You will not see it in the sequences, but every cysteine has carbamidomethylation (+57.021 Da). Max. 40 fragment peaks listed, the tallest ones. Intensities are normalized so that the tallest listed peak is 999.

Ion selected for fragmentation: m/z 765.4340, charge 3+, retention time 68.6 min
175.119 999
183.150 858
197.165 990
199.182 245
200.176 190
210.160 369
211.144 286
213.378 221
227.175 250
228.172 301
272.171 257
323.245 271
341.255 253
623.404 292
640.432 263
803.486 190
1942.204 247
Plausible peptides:
  KVILTPDNGDEPIVYPVLRR, 90%
Mods: none; Chemical formula: C104H172N28O30; Monoisotopic mass: 2293.2794 Da; Precursor mass error: +0.3 ppm; Matched intensity: 60%; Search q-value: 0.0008
Labelled peaks:
  175.119 y1
  199.182 int(IL-CO)
  200.176 a2
  210.160 b2-H2O
  211.144 b2-NH3
  227.175 int(IL)
  228.172 b2
  323.245 b3-H2O
  341.255 b3
  623.404 y5-NH3
  640.432 y5
  803.486 y6

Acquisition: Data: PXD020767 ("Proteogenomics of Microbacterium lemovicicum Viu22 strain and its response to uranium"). The sample material stems from Microbacterium sp. LEw-1055. The sample: strain: Viu22. Proteolysis: trypsin. Measurements were performed with Q Exactive HF as the instrument.